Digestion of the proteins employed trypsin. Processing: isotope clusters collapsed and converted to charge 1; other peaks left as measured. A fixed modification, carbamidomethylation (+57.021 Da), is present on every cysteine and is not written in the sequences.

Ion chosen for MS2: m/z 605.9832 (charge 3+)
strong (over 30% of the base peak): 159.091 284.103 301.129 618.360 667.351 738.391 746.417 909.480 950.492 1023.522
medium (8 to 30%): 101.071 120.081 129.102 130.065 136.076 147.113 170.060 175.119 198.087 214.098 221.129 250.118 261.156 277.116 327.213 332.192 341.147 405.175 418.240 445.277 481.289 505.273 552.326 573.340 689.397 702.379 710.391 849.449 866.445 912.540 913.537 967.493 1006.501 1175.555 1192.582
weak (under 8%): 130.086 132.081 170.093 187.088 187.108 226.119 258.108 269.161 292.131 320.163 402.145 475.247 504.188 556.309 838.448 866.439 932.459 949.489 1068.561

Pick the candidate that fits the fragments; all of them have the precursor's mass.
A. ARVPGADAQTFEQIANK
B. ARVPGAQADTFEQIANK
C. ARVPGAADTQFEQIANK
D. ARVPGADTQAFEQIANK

A, sequence ARVPGADAQTFEQIANK. The counts of b and y ions that match are 15 for A, 13 for B, 12 for C and 12 for D.

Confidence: 99%
Peak identities: 667.351 -> b7 | 738.391 -> b8 | 950.492 -> y8 | 702.379 -> y6 | 849.449 -> y7 | 120.081 -> Imm-F | 866.445 -> b9 | 129.102 -> y1-18 | 332.192 -> y3 | 261.156 -> y2 | 552.326 -> b6 | 147.113 -> y1 | 101.071 -> Imm-Q | 967.493 -> b10 | 327.213 -> b3 | 445.277 -> y4 | 573.340 -> y5 | 341.147 -> internal PGAD | 481.289 -> b5 | 710.391 -> a8 | 405.175 -> internal FEQ | 226.119 -> internal PGA | 130.086 -> y1-17 | 556.309 -> y5-17 | 949.489 -> b10-18 | 475.247 -> b10-18^2 | 258.108 -> internal ADA | 838.448 -> a9